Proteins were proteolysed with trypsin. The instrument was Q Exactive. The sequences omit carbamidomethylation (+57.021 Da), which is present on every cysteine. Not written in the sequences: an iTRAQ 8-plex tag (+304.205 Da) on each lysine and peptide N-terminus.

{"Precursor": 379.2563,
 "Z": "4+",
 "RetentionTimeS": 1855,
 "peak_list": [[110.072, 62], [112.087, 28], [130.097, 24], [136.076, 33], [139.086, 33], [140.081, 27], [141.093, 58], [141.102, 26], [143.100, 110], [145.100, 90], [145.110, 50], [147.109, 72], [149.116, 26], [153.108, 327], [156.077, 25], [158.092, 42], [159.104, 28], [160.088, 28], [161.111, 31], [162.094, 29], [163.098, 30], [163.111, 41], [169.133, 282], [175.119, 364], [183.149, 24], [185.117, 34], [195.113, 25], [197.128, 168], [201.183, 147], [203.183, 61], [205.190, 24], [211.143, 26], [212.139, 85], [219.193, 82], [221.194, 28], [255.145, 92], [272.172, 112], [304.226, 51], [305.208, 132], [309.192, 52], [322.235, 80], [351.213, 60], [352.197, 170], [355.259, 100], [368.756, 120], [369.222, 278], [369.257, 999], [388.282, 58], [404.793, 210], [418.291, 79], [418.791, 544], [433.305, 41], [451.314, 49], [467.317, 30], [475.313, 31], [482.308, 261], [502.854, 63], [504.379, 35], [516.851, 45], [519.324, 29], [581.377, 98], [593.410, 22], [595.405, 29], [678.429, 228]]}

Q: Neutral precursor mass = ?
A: The value is 1512.996 Da, the product of (m/z − 1.00728) and 4.

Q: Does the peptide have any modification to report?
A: Modifications to report: none.

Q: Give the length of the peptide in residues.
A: It contains 8 residues.

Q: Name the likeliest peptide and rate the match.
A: KVPVIPPR
Match probability: 99%

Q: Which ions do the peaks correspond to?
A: [(112.09, "imm(R-NH3)"), (158.09, "y1-NH3"), (169.13, "internal-VP-CO"), (175.12, "y1"), (183.15, "internal-IP-CO"), (185.12, "y3 2+"), (195.11, "internal-PP"), (197.13, "internal-VP"), (211.14, "internal-IP"), (255.15, "y2-NH3"), (272.17, "y2"), (351.21, "y3-H2O"), (352.20, "y3-NH3"), (369.22, "y3"), (369.26, "b1 2+"), (418.79, "b2 2+"), (467.32, "b3 2+"), (482.31, "y4"), (516.85, "b4 2+"), (581.38, "y5"), (678.43, "y6")]

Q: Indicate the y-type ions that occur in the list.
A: y1, y2, y3, y4, y5 and y6.

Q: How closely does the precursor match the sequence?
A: Calculated m/z: 379.2564; error: -0.3 ppm.

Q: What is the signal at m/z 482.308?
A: The ion y4 gives the peak at m/z 482.308; it corresponds to the last 4 residues (IPPR), charge 1+.

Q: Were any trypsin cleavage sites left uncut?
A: 1, namely after K1.